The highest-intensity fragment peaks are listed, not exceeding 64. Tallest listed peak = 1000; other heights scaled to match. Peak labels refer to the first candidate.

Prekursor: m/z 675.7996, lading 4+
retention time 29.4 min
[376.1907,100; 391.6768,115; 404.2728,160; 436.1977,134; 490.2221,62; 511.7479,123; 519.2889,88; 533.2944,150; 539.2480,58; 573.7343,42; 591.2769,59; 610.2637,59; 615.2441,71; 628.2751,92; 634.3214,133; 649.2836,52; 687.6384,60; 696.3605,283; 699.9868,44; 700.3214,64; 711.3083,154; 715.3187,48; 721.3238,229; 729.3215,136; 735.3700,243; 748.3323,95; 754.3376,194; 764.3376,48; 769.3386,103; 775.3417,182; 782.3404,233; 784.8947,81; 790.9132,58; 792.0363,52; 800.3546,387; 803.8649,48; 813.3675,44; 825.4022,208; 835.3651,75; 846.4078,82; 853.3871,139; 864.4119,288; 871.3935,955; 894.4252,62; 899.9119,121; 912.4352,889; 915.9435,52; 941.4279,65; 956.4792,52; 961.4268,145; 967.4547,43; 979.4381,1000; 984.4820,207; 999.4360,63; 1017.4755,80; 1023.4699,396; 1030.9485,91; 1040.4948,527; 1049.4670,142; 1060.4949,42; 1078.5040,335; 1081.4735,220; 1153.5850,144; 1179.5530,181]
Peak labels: y4 at 519.29 | y5 at 634.32 | y6 at 735.37 | y7 at 864.41 | y8 at 979.44 | y8 2+ at 490.22 | y9 at 1078.50 | y10 at 1179.55 | y15 2+ at 899.91 | y16 3+ at 649.28 | y17 2+ at 1030.95 | y17 3+ at 687.64 | y18 2+ at 1081.47 | y18 3+ at 721.32 | y20 3+ at 813.37 | b3 at 376.19 | b4 at 539.25 | y7-H2O at 846.41 | y8-H2O at 961.43 | y9-H2O at 1060.49 | y18-CH4SO 2+ at 1049.47
Candidate: DFLYTDM[Oxidation]KTENM[Oxidation]TVDETDDTRK
P(correct): 99%
Elemental formula: C111H174N28O46S2
Theoretical neutral mass: 2699.1578 Da
Error: +4.2 ppm
Measured neutral mass: 2699.169 Da

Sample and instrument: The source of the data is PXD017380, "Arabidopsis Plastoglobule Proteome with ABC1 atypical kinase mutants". Source species: Arabidopsis thaliana. Conditions of this sample: strain: Col-0; time: 2.5 weeks growth; medium: soil, 16 hour photoperiod. Digested with trypsin. Run on Q Exactive.